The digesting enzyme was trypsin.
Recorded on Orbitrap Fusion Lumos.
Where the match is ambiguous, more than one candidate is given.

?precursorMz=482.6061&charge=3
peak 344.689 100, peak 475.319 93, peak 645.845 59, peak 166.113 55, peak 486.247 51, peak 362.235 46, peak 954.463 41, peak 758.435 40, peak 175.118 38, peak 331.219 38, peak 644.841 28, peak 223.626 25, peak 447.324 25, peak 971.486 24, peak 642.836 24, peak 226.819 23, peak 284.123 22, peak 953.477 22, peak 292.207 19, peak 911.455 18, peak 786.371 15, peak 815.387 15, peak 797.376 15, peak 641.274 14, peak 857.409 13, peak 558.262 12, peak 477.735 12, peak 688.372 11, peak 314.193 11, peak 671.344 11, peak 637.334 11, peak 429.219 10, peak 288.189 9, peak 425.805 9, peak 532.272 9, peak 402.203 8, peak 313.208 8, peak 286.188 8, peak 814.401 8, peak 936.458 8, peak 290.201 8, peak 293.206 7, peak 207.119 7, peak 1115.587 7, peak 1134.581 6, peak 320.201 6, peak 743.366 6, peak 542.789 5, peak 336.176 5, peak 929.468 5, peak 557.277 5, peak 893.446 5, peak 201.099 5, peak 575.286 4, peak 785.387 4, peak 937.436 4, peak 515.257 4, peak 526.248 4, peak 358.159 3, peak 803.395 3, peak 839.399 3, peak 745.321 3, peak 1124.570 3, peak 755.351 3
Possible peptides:
1) [+304.2071]-GIPADLEDRR (confidence 99%)
Modifications: a TMTpro tag on the N-terminus; Calculated monoisotopic mass: 1444.7959 Da; Share of listed intensity explained: 70%; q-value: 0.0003; Measured neutral mass: 1444.796 Da; Residues the ladder does not order: P3-A4
Interpreted peaks:
m/z 166.113: y2++
m/z 175.118: y1
m/z 223.626: y3++
m/z 284.123: int. PAD
m/z 313.208: y2-H2O
m/z 314.193: y2-NH3
m/z 331.219: y2
m/z 336.176: y5-NH3++
m/z 344.689: y5++
m/z 358.159: int. DLE
m/z 362.235: b1
m/z 402.203: y6++
m/z 429.219: y3-NH3
m/z 447.324: a2
m/z 475.319: b2
m/z 477.735: y8-NH3++
m/z 486.247: y8++
m/z 526.248: int. PADLE
m/z 542.789: y9++
m/z 557.277: y4-H2O
m/z 558.262: y4-NH3
m/z 575.286: y4
m/z 641.274: int. PADLED
m/z 671.344: y5-NH3
m/z 688.372: y5
m/z 758.435: b5
m/z 785.387: y6-H2O
m/z 786.371: y6-NH3
m/z 803.395: y6
m/z 857.409: y7-NH3
m/z 953.477: y8-H2O
m/z 954.463: y8-NH3
m/z 971.486: y8
m/z 1115.587: b8